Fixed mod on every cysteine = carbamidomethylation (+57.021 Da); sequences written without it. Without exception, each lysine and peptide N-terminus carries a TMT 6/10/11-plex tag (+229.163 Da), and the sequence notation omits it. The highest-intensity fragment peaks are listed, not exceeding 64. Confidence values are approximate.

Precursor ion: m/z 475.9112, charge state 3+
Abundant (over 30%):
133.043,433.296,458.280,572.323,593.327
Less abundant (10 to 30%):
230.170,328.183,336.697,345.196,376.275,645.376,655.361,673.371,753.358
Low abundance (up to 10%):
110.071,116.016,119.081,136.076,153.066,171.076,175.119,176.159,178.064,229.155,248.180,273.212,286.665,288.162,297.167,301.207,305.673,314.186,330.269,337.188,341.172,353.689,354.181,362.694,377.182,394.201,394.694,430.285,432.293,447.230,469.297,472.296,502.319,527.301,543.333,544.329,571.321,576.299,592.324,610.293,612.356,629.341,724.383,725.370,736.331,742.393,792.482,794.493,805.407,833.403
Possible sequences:
1. DLNTCCGK (99%)
Mods: only the fixed ones | Precursor error: -2.8 ppm | Matched intensity: 75% | Backbone bonds with an ion: 7 of 7 | Protein: lytic cellulose monooxygenase (C4-dehydrogenating) (CTHT_0022130, G0S408) | Observed mass: 1424.712 Da
Peak labels:
133.04  imm(C(cam))
230.17  tag ion
297.17  y3 2+
345.20  b1
376.28  y1
377.18  y4 2+
430.29  a2
433.30  y2
458.28  b2
544.33  a3
572.32  b3
576.30  y3-NH3
593.33  y3
645.38  a4
655.36  b4-H2O
673.37  b4
736.33  y4-NH3
753.36  y4
805.41  a5
833.40  b5

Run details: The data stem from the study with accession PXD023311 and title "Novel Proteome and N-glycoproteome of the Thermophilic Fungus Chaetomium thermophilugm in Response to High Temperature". The origin of the sample is Thermochaetoides thermophila. Proteins were cut into peptides with trypsin. Run on Q Exactive Plus, fragmented with HCD.